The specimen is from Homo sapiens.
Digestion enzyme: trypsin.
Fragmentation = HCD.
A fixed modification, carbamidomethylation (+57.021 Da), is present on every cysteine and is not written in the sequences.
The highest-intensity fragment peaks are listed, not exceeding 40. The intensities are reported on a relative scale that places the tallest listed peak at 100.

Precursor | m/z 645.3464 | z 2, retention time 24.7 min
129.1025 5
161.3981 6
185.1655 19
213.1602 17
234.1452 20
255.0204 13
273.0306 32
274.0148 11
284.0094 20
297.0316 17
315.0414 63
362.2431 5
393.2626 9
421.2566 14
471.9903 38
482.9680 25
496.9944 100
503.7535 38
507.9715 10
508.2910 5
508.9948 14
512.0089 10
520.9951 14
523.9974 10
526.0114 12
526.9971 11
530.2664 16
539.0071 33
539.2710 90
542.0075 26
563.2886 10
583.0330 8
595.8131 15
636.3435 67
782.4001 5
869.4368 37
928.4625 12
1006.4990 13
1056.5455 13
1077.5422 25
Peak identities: 234.1452 y2, 362.2431 y3, 782.4001 y6, 869.4368 y7, 1006.4990 y8, 503.7535 y8^2, 1077.5422 y9, 539.2710 y9^2, 595.8131 y10^2, 213.1602 b2, 421.2566 b4, 508.2910 b5, 928.4625 b8, 1056.5455 b9, 129.1025 y1-18, 530.2664 y9-18^2, 563.2886 b10-18^2, 185.1655 a2, 393.2626 a4, 636.3435 p-18^2
Candidate: VIAHSEYQKSK 99%
PTMs: none
Elemental formula: C57H92N16O18
Monoisotopic mass: 1288.6776 Da
Mass error: +0.5 ppm
Share of listed intensity explained: 48%
Bonds covered: 7 of 10
Measured neutral mass: 1288.678 Da